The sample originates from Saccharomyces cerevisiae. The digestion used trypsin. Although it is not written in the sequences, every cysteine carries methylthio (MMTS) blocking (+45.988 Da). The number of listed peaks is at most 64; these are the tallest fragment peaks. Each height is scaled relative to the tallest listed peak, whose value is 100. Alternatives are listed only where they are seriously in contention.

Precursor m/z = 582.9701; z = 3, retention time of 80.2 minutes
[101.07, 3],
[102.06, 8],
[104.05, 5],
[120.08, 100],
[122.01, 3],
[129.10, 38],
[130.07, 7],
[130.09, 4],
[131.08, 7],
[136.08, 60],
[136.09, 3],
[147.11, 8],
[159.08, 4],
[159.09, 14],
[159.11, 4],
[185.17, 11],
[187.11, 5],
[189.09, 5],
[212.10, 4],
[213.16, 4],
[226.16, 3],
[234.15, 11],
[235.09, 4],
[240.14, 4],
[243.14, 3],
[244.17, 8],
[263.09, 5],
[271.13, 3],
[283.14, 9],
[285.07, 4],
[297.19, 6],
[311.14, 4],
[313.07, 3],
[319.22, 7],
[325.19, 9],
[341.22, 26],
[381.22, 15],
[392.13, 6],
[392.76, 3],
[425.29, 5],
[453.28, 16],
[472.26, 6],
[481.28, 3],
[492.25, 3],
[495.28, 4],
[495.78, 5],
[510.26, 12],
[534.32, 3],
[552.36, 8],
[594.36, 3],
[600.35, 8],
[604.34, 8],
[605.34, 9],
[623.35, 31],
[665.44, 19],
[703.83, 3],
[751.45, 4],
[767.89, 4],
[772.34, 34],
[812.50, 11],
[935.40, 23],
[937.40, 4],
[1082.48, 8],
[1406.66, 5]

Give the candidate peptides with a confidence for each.
VLKPGGIFYCLEFSK
ID confidence: very high

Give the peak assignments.
* 102.06 = E immonium
* 120.08 = F immonium
* 129.10 = y1-H2O
* 130.09 = y1-NH3
* 136.08 = Y immonium
* 147.11 = y1
* 185.17 = a2
* 212.10 = internal PGG
* 213.16 = b2
* 226.16 = internal KP
* 234.15 = y2
* 235.09 = internal CL-CO
* 243.14 = internal LE
* 263.09 = internal CL
* 283.14 = internal FY-CO
* 285.07 = internal YC-CO
* 311.14 = internal FY
* 313.07 = internal YC
* 325.19 = internal PGGI
* 381.22 = y3
* 392.13 = internal CLE
* 472.26 = internal PGGIF
* 492.25 = y4-H2O
* 510.26 = y4
* 552.36 = b6
* 623.35 = y5
* 665.44 = b7
* 703.83 = y12++
* 767.89 = y13++
* 772.34 = y6
* 812.50 = b8
* 935.40 = y7
* 1082.48 = y8
* 1406.66 = y12

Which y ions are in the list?
y1, y2, y3, y4, y5, y6, y7, y8, y12 and y13.

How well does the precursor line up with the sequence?
Theoretical m/z 582.9701; mass error 0.0 ppm.